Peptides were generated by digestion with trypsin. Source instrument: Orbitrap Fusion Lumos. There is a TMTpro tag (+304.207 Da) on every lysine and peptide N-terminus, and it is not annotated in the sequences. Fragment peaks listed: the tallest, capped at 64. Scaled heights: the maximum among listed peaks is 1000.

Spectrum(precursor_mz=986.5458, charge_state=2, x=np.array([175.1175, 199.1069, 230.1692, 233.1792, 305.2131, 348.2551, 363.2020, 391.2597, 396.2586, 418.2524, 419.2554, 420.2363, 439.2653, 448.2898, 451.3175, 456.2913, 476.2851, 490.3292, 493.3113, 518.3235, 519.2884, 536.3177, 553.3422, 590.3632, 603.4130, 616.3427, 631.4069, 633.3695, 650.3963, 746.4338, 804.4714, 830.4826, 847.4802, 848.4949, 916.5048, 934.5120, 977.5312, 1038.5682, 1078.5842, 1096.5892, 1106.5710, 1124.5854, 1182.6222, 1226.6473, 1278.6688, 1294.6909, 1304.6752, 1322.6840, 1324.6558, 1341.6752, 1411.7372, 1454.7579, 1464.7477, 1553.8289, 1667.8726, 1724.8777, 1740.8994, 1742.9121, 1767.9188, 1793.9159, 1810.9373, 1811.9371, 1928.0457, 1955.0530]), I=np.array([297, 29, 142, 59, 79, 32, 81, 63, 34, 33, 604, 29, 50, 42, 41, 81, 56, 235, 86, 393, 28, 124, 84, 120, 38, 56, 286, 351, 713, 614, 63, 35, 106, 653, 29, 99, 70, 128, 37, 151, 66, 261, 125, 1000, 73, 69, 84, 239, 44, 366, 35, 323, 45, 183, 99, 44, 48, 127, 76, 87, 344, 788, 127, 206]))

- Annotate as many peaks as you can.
    175.1175 y1+
  456.2913 y4+
  553.3422 y5+
  650.3963 y6+
  848.4949 y8+
  1038.5682 y9+
  1226.6473 y11+
  1341.6752 y12+
  1454.7579 y13+
  1553.8289 y14+
  419.2554 b1+
  518.3235 b2+
  631.4069 b3+
  746.4338 b4+
  847.4802 b5+
  934.5120 b6+
  1124.5854 b7+
  1322.6840 b9+
  439.2653 y4-NH3+
  536.3177 y5-NH3+
  633.3695 y6-NH3+
  830.4826 y8-H2O+
  1324.6558 y12-NH3+
  916.5048 b6-H2O+
  1106.5710 b7-H2O+
  1304.6752 b9-H2O+
  391.2597 a1+
  490.3292 a2+
  603.4130 a3+
  1096.5892 a7+
  1294.6909 a9+
  977.5312 parent-H2O++
  199.1069 PT internal
  363.2020 PPPA internal
  476.2851 PPPAL internal
  305.2131 tag ion

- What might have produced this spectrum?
  NVLDTSW[Trp->Kynurenin]PTPPPALR - 90%